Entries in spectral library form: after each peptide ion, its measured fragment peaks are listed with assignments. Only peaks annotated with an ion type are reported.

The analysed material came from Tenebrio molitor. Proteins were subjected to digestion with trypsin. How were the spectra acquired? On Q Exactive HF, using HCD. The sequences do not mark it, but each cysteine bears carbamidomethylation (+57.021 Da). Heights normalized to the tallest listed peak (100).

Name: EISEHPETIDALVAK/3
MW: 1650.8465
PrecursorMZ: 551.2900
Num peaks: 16
110.072 89 immonium H
129.102 100 y1-18
130.086 32 y1-17
147.113 52 y1
215.139 84 a2
218.150 51 y2
300.156 33 int IDA
317.218 33 y3
336.129 26 int SEH-18
354.140 48 int SEH
501.340 30 y5
578.258 29 b5-18
616.368 64 y6
705.363 27 y13^2
905.406 26 b8-18
1056.596 55 y10
ID confidence: high

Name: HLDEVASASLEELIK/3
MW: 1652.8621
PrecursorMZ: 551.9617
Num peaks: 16
110.072 48 immonium H
129.102 100 y1-18
130.086 36 y1-17
147.113 56 y1
240.135 20 int VAS-18
251.150 17 b2
258.143 19 int VAS
260.196 23 y2
372.177 18 int LEE
495.218 41 b4
594.289 45 b5
631.369 24 y5
665.319 25 b6
734.345 21 b7-18
744.458 15 y6
831.485 34 y7
ID confidence: high

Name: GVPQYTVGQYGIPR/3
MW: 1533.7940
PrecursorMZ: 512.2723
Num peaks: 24
129.102 80 a2
136.076 76 immonium Y
157.097 15 b2
173.128 12 int TV-28
175.119 21 y1
186.087 20 int GQ
198.123 8 int PQ-28
201.124 11 int TV
226.118 53 int PQ
255.145 24 y2-17
272.172 43 y2
385.256 10 y3
389.182 26 int PQY
442.277 100 y4
490.229 25 int PQYT
589.296 12 int PQYTV
605.340 82 y5
716.370 8 y6-17
733.396 7 y6
773.396 12 y7-17
790.420 26 y7
889.495 9 y8
990.539 11 y9
1153.598 12 y10
ID confidence: high